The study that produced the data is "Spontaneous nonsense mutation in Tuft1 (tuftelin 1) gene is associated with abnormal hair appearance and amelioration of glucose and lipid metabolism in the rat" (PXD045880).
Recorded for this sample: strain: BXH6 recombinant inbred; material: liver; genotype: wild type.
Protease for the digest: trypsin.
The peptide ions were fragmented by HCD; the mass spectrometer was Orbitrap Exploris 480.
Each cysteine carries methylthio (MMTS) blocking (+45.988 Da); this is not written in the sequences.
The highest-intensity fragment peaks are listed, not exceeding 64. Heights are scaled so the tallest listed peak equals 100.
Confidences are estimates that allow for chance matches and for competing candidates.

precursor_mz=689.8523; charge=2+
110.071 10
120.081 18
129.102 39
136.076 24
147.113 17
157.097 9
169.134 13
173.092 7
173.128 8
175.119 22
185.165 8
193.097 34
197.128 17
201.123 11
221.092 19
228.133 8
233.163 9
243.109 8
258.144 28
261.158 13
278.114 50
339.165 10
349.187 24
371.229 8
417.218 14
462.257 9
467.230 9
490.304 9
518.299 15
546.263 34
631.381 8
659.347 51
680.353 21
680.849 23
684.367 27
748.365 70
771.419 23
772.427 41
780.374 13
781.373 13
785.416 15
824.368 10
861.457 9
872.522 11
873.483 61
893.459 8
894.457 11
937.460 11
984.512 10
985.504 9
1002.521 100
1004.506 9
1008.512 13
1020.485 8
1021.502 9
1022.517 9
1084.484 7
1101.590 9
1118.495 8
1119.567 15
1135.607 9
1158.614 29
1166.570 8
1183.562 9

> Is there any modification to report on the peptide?
None to report.

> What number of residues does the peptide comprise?
Peptide length = 12 residues.

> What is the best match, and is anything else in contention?
  GYGVETLLEQNR 0.99

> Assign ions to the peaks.
int. GV-CO (129.102), imm. Y (136.076), int. GV (157.097), y1 (175.119), a2 (193.097), b2 (221.092), int. QN (243.109), b3 (278.114), y3 (417.218), y4 (546.263), y5 (659.347), p-H2O^2 (680.849), y6 (772.427), y7 (873.483), y8-H2O (984.512), y8-NH3 (985.504), y8 (1002.521), y9 (1101.590), y10 (1158.614)

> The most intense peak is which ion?
m/z 1002.521 is identified as y8, representing the last 8 residues (ETLLEQNR), charge 1+.

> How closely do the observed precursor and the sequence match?
The expected m/z is 689.8517, making the error +0.9 ppm.

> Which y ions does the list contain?
y1, y3, y4, y5, y6, y7, y8, y9 and y10.